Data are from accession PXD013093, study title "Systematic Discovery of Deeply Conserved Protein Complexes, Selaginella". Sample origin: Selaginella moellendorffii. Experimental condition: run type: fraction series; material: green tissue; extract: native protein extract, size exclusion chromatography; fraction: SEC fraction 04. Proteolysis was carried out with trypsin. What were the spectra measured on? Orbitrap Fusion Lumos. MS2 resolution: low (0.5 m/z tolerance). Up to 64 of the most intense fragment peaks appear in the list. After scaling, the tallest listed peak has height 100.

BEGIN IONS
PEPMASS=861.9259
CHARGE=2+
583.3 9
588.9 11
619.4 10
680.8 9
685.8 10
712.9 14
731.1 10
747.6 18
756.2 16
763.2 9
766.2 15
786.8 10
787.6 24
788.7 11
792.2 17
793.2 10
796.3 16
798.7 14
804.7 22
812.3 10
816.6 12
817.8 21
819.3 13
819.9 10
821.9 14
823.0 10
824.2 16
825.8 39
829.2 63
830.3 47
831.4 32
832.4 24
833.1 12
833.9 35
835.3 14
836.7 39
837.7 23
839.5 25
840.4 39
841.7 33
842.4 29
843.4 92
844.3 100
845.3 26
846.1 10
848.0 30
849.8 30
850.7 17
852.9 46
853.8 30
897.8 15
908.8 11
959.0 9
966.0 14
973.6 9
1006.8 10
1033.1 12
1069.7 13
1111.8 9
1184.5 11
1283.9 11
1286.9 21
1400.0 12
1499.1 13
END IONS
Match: HSVNSEETVQTAPAPR
Confidence: 0.90
Mods: none | Theoretical neutral mass: 1721.8333 Da | Precursor mass error: +2.3 ppm | Bonds covered: 2 of 15 | Precursor neutral mass: 1721.837 Da | Order not shown by the fragments: H1-E6, E7-T8, V9-R16
Fragment ions:
y8	839.5
y10 +ET	1069.7
parent-H2O++	852.9